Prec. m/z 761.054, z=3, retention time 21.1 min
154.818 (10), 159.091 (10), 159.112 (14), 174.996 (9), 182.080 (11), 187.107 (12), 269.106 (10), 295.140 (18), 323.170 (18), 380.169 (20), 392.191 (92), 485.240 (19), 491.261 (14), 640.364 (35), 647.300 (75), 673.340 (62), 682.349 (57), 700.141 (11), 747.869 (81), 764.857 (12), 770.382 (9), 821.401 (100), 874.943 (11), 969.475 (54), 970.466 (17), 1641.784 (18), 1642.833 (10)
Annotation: 640.364: y6; 269.106: b2; 380.169: b6²⁺; 969.475: b8; 485.240: b8²⁺; 682.349: b12²⁺; 747.869: b13²⁺; 1641.784: b14; 821.401: b14²⁺; 673.340: b12-H2O²⁺; 159.112: int SV-CO; 187.107: int SV; 323.170: int PPQ
ID: MHQPHQPLPPTVMFPPQSVL
Certainty: fairly confident
Molecular formula: C105H161N27O26S2
Calculated mass: 2280.1548 Da
Share of listed intensity explained: 62%
Bonds covered: 6 of 19
Species: Bos taurus
Observed mass: 2280.140 Da

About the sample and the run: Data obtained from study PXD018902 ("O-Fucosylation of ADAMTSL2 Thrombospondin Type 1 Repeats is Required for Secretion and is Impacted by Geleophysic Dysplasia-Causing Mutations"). Species of origin: Mus musculus. Recorded for this sample: strain: HEK293T (expression host); material: purified recombinant ADAMTSL2-Myc-6xHis protein. Enzymatic digestion was performed using chymotrypsin. Which instrument and fragmentation? Q Exactive and HCD.